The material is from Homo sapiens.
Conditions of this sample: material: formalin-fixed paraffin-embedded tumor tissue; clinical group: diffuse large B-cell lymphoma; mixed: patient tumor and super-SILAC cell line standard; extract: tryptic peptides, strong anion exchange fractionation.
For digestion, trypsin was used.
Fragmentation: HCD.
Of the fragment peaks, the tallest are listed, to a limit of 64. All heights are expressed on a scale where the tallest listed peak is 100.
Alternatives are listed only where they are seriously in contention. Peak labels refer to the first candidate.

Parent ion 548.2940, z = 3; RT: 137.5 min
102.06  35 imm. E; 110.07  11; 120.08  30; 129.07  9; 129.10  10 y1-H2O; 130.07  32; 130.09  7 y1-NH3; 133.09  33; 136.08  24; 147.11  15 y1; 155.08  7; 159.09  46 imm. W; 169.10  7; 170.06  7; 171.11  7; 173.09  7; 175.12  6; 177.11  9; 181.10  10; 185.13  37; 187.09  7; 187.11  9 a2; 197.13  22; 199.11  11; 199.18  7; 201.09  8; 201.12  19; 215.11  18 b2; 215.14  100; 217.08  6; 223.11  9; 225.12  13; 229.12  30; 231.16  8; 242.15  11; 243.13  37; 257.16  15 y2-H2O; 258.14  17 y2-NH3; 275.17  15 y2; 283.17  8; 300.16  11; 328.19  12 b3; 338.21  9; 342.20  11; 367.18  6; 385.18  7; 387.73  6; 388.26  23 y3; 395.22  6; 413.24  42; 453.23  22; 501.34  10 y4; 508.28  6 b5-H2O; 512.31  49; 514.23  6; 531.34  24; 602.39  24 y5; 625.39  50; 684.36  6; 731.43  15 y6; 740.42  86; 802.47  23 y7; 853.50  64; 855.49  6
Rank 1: VDLPTWEAETIIQK (99%)
Elemental formula: C75H119N17O24
Precursor error: -0.7 ppm
Intensity explained: 24%
Bond coverage: 9 of 13
Species: Homo sapiens
Stretches of unproven order: V1-D2, P4-E7